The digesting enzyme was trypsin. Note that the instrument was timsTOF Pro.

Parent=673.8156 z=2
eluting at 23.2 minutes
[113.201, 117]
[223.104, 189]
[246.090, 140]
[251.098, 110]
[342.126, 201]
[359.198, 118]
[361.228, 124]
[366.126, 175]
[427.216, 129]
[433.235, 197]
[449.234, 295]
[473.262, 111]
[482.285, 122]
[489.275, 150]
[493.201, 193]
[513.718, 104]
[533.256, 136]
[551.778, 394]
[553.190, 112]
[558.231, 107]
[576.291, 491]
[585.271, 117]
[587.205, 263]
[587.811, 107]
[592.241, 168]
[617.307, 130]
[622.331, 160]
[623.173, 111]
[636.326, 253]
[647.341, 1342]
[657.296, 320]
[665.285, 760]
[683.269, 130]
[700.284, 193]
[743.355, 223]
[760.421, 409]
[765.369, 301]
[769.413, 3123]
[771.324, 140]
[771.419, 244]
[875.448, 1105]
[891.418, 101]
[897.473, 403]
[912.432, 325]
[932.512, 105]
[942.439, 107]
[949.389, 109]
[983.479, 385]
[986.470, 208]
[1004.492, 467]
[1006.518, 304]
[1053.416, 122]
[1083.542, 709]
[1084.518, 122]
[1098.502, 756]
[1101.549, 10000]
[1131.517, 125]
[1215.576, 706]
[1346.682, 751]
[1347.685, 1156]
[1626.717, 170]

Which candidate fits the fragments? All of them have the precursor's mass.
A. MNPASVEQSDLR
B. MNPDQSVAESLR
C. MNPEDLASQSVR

(C)
b and y ions matched: 4 for A, 4 for B and 11 for C.

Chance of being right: 99%
Matched peaks:
b(2)+	246.090
PED internal	342.126
y(4)+	489.275
b(5)+	587.205
y(6)+	647.341
b(6)-NH3+	683.269
b(6)+	700.284
y(7)+	760.421
b(7)+	771.324
y(8)+	875.448
y(9)-H2O+	986.470
y(9)+	1004.492
y(10)-H2O+	1083.542
y(10)-NH3+	1084.518
y(10)+	1101.549
y(11)+	1215.576